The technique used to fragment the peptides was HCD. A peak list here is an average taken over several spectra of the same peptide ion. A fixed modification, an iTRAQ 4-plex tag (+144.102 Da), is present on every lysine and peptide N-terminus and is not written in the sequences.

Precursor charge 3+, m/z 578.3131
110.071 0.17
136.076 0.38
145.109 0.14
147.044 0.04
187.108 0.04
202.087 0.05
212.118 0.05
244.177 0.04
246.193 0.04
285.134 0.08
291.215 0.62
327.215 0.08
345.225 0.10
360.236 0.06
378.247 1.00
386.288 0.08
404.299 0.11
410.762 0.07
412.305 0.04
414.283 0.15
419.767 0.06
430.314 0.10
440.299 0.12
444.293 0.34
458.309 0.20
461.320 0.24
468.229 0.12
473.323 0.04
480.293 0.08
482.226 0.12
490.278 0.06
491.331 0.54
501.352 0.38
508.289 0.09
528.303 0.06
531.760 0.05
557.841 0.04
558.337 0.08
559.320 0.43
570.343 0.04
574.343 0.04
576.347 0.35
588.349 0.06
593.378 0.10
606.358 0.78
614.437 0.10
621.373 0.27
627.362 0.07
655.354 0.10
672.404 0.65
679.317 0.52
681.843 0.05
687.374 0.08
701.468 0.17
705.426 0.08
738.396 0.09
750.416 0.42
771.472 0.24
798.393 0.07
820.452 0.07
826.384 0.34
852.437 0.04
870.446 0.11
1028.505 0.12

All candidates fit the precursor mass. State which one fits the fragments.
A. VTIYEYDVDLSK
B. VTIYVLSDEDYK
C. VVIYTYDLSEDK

Pick A, VTIYEYDVDLSK. Series b and y, matched ions: 12 for A, 5 for B and 2 for C.

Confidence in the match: 0.99
Peaks accounted for:
291.215 y1
378.247 y2
491.331 y3
606.358 y4
705.426 y5
820.452 y6
244.177 b1
345.225 b2
458.309 b3
621.373 b4
750.416 b5
1028.505 b7
360.236 y2-H2O
473.323 y3-H2O
588.349 y4-H2O
327.215 b2-H2O
440.299 b3-H2O
430.314 a3
593.378 a4
136.076 immonium Y
145.109 whole tag